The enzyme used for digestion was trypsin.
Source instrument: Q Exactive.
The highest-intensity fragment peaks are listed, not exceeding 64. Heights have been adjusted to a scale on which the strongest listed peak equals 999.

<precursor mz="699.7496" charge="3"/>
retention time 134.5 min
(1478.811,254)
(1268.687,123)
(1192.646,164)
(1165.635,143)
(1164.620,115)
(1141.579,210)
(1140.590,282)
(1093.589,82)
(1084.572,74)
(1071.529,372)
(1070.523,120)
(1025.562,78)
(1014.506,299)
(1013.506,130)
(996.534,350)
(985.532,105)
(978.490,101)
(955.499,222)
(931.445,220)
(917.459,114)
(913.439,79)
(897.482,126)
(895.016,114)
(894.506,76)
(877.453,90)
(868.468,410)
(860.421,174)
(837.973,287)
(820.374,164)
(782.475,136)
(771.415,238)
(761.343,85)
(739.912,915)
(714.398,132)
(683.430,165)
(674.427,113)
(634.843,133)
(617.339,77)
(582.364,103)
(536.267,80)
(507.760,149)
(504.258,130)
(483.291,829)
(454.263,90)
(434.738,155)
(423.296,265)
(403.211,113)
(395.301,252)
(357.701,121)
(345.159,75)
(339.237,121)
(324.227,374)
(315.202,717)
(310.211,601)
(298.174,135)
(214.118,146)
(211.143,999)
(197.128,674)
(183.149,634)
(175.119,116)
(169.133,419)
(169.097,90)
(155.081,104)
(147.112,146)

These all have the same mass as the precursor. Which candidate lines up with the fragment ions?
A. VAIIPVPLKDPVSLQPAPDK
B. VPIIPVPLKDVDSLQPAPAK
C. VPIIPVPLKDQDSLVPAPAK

Option C, VPIIPVPLKDQDSLVPAPAK.

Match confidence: 99%
Peak assignments:
147.112 y(1)
169.097 int. PA
169.133 a(2)
183.149 int. PI-CO
197.128 b(2)
211.143 int. PI
298.174 y(3)-NH3
310.211 b(3)
315.202 y(3)
324.227 int. PII
339.237 int. PLK
395.301 a(4)
423.296 b(4)
454.263 int. PLKD
483.291 y(5)
582.364 y(6)
634.843 y(12)++
739.912 y(14)++
782.475 y(8)
837.973 y(16)++
894.506 y(17)++
895.016 y(17)++ iso1
1025.562 y(10)
1140.590 y(11)
1268.687 y(12)
1478.811 y(14)